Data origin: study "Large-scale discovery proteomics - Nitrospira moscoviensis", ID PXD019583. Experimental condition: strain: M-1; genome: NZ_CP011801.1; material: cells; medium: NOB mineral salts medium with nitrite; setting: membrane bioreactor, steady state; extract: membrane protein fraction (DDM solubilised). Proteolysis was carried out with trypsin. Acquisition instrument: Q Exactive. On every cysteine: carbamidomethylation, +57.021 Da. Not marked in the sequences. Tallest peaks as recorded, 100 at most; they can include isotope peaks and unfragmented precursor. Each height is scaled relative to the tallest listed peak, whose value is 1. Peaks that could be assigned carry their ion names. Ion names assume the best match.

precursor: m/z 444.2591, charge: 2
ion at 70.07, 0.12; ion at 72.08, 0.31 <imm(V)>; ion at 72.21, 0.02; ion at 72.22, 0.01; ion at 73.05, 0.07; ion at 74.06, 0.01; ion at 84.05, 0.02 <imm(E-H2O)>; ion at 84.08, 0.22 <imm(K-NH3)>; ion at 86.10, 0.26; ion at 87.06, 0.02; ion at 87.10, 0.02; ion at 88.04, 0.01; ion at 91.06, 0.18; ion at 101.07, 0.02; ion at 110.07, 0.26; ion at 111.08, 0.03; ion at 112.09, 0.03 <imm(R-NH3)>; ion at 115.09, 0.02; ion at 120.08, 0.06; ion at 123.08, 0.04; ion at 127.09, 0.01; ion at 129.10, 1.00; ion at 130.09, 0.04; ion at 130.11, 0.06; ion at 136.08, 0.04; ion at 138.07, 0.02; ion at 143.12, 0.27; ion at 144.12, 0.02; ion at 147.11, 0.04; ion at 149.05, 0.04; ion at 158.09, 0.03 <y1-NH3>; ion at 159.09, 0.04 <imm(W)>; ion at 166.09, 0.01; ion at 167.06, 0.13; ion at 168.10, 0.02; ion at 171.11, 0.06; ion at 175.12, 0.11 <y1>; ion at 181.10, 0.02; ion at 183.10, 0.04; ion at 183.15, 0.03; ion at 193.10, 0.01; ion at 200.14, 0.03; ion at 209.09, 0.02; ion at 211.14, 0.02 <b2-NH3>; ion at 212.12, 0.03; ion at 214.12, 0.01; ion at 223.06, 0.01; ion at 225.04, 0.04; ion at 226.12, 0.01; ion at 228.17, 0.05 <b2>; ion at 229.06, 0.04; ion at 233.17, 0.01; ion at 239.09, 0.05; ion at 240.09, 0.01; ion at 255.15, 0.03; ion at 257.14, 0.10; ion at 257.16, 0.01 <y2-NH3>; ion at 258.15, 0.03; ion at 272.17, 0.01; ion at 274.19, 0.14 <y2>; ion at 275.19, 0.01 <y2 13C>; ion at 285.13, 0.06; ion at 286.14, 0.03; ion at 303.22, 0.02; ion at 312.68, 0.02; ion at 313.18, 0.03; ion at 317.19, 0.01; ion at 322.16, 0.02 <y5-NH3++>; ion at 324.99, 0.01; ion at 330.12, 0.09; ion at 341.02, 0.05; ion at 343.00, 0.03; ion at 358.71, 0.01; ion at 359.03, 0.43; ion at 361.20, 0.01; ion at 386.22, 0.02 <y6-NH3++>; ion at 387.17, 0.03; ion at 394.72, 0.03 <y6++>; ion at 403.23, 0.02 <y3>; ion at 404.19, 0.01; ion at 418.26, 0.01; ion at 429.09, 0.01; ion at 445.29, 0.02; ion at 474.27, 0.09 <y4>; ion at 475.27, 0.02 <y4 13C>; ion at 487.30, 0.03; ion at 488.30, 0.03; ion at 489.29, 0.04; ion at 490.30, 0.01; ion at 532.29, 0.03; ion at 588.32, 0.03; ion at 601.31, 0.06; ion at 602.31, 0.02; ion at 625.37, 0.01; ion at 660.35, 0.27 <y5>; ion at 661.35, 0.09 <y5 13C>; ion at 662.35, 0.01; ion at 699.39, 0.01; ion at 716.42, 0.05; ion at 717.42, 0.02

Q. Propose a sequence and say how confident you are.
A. VKWAEVR (confidence 99%)

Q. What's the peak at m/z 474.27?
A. Identity of m/z 474.27: y4 - the last 4 residues (AEVR), charge 1+.